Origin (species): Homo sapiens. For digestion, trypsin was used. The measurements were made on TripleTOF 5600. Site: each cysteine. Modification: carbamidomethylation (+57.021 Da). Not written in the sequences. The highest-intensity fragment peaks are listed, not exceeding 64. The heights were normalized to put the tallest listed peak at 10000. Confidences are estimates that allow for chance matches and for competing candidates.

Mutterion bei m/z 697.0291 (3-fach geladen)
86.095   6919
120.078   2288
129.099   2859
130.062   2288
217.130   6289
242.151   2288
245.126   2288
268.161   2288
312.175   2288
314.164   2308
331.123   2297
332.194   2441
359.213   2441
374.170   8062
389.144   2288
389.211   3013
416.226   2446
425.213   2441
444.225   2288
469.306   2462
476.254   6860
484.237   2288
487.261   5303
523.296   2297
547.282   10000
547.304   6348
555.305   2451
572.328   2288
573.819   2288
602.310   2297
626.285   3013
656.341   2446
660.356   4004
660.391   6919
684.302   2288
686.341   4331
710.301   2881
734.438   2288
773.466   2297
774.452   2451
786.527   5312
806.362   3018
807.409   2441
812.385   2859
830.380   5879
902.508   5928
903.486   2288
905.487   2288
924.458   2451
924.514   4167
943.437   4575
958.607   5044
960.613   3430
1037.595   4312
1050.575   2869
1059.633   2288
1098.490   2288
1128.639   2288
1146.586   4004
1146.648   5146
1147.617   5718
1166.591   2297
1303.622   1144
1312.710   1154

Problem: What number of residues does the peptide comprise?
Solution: 19 residues long.

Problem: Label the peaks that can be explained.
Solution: immonium L/I 86.095, immonium F 120.078, y3 332.194, y4 389.211, b4-NH3 425.213, y5 476.254, int. LPFE 487.261, y6 547.282, y11²⁺ 573.819, b6-H2O 626.285, y7 660.356, y8 773.466, b7 830.380, y9 902.508, b8 943.437, y11 1146.648

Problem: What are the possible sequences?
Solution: EALQSDWLPFELLASGGQK
Chance of being right: 99%
Next best: none close

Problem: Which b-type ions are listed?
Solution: b7 and b8.

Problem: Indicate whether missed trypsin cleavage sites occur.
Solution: The peptide contains none.

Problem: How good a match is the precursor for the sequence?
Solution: m/z calculated: 697.0249. Resulting error: +6.1 ppm.

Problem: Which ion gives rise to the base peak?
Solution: mz=547.282; ion=y6; description=the last 6 residues (ASGGQK), charge 1+